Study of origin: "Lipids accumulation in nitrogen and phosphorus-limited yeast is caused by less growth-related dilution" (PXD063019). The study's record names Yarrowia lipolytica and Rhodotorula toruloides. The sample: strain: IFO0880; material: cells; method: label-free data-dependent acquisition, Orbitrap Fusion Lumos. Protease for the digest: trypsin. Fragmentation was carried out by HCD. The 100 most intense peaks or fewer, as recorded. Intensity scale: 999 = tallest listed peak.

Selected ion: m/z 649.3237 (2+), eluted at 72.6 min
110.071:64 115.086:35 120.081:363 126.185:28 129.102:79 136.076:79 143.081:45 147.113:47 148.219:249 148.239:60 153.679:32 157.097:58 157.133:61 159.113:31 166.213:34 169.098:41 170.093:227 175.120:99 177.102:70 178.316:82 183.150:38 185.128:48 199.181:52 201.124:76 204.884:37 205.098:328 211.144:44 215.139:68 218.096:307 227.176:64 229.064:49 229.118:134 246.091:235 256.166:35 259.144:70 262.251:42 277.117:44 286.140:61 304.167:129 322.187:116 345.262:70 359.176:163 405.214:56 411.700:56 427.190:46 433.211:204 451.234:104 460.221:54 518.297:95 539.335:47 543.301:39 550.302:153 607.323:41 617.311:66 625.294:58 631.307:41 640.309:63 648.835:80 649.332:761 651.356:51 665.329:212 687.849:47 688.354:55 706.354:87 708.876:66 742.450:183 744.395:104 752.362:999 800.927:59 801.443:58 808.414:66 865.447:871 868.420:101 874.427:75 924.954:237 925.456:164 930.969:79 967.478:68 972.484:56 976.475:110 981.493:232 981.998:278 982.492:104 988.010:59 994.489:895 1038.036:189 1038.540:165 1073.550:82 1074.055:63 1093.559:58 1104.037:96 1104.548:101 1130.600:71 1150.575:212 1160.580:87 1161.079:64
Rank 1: FGVELSDVEFR
Confidence: confident, 99%
Competing matches: none found
Mods: none; Monoisotopic mass: 1296.6350 Da; Error: -1.7 ppm; Share of listed intensity explained: 49%
Fragment assignments:
120.081: immonium F
129.102: int. GV-CO
157.097: int. GV
175.120: y1
177.102: a2
201.124: int. LS
205.098: b2
229.118: int. VE
286.140: int. GVE
304.167: b3
322.187: y2
405.214: a4
433.211: b4
451.234: y3
550.302: y4
649.332: precursor^2
665.329: y5
752.362: y6
865.447: y7
976.475: b9
994.489: y8
1093.559: y9
1150.575: y10